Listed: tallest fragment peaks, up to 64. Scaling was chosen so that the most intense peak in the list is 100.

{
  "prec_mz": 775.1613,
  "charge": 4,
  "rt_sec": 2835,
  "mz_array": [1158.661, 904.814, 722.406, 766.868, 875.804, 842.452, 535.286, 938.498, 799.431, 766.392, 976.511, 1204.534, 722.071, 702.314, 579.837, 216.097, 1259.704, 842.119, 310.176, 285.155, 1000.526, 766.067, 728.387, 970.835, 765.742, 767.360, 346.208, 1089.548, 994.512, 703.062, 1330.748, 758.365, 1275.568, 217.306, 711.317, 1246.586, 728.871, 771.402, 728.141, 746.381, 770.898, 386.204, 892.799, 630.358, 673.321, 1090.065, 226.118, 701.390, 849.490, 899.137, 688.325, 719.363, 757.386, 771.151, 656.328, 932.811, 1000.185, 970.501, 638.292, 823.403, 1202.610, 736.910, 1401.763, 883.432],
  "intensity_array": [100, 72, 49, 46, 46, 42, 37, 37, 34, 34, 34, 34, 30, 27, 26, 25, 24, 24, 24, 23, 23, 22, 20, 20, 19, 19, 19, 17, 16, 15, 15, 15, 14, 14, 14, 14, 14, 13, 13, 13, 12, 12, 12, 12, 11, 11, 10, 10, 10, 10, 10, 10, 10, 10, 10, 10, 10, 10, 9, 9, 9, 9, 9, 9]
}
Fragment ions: y(2) +YK at 310.18, y(4) +PQ at 535.29, y(10) at 1158.66, y(10)++ at 579.84, y(11) +T at 1259.70, y(11)++ at 630.36, y(12) +A at 1330.75, y(13) +A at 1401.76, y(13)++ at 701.39, y(14)++ +A at 736.91, y(21)+++ at 703.06, y(22)+++ +G at 722.07, y(23)+++ +M at 765.74, y(24)+++ +T at 799.43, y(25)+++ +Q at 842.12, y(26)+++ +T at 875.80, y(27)+++ +S at 904.81, y(28)+++ +T at 938.50, y(29)+++ +N at 976.51, y(30)+++ +A at 1000.19, b(3) +VAN at 285.16, b(4) +T at 386.20, precursor-NH3++++ at 770.90, NT internal at 216.10, PQ internal at 226.12, y(22)+++ iso1 at 722.41, precursor-NH3++++ iso1 at 771.15, precursor-NH3++++ iso2 at 771.40, y(25)+++ iso1 at 842.45, y(30)+++ iso1 at 1000.53
Assignment: VANTSTQTMGPRPAAAAAAATPAVRTVPQYK (prob. 0.99)
Precursor mass error: +0.7 ppm
Backbone bonds with an ion: 17 of 30
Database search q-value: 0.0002
From protein: Polyadenylate-binding protein 1 (Pabpc1, P29341)
Location: 482-512
Protein's organism: Mus musculus
Residues whose order the peaks leave open: P11-A17, P22-V27, P28-Q29, Y30-K31

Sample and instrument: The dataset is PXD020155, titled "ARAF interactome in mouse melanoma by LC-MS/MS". organism=Mus musculus. Protein cleavage by trypsin. The fragmentation method was HCD, and the measurements were made on Q Exactive HF-X.